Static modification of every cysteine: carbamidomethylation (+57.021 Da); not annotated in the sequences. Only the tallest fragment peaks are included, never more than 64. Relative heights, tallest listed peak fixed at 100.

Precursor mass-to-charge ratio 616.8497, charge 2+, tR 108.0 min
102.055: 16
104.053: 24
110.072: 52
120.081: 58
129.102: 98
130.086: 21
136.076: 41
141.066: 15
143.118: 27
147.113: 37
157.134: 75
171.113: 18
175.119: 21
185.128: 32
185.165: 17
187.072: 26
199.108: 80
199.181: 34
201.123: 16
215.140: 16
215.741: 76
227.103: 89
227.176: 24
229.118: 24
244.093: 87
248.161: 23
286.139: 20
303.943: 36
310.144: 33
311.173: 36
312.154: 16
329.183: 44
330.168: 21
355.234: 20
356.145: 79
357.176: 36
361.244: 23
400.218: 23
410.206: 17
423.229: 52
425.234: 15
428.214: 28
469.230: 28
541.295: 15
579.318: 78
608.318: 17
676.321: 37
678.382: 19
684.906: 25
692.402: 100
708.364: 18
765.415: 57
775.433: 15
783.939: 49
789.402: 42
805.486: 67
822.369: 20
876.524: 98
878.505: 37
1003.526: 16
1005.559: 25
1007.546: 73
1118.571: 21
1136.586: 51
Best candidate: ADGLAILGVLM[+31.9898]K (probable, 90%)
Calculated mass: 1231.6846 Da; Precursor mass error: +0.2 ppm; Intensity explained: 38%; Cleavages seen: 9 of 11; Observed mass: 1231.685 Da
What each peak is: y1 = 147.11; y2 = 310.14; y3 = 423.23; y5 = 579.32; y6 = 692.40; y7 = 805.49; y8 = 876.52; b2 = 187.07; b3 = 244.09; b4 = 357.18; b5 = 428.21; b6 = 541.30; y1-H2O = 129.10; y1-NH3 = 130.09; b5-H2O = 410.21; a4 = 329.18; a5 = 400.22; internal DGL = 286.14; internal GLAI = 355.23; imm(M) = 104.05

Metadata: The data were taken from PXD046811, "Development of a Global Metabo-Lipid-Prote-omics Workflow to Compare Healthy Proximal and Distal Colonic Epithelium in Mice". The sample comes from Mus musculus. Sample details: genotype: wild type; health: healthy. Proteolysis was carried out with trypsin. Spectra from Q Exactive HF-X, fragmentation method HCD.